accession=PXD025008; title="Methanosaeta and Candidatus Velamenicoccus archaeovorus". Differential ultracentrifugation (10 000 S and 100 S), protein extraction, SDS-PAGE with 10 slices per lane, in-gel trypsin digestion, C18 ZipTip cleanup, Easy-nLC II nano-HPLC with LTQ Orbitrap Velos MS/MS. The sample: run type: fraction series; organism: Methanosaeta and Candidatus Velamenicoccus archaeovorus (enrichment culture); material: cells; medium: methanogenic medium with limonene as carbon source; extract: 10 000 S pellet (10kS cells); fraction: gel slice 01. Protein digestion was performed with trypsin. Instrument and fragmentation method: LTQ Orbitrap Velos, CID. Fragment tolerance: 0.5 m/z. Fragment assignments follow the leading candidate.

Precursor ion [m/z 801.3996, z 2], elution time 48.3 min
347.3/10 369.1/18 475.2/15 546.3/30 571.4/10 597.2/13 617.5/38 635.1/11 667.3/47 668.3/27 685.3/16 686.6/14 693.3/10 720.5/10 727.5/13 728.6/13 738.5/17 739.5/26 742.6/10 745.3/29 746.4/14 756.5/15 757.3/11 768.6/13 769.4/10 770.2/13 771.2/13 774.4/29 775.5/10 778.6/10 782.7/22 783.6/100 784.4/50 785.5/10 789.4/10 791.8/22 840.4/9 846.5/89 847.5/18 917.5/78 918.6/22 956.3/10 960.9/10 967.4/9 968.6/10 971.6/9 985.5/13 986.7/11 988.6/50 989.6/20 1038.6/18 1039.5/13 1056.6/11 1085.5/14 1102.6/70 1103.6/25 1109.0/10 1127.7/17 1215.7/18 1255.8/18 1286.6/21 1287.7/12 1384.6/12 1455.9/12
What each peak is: 846.5 -> y8, 917.5 -> y9, 1102.6 -> y11, 988.6 -> y10, 667.3 -> b6-H2O, 617.5 -> y6, 546.3 -> y5, 745.3 -> y7, 1103.6 -> y11 iso1, 918.6 -> y9 iso1, 1286.6 -> y13, 989.6 -> y10 iso1, 1038.6 -> b10-H2O, 1215.7 -> y12, 847.5 -> y8 iso1, 1127.7 -> b11, 685.3 -> b6, 475.2 -> y4, 756.5 -> b7, 746.4 -> y7 iso1, 985.5 -> b9, 597.2 -> b5-NH3, 1039.5 -> b10-H2O iso1, 1384.6 -> b13, 1287.7 -> y13 iso1, 1056.6 -> b10, 347.3 -> y3, 840.4 -> b8-NH3, 967.4 -> b9-H2O
Best hit: EWALNAATQAAQEAK
Estimated confidence: confident, 99%
Also possible: none in contention
PTMs: none; Explained intensity: 55%; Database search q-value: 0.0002; Measured neutral mass: 1600.785 Da; Order not fixed by the main ion series: E1-W2, A14-K15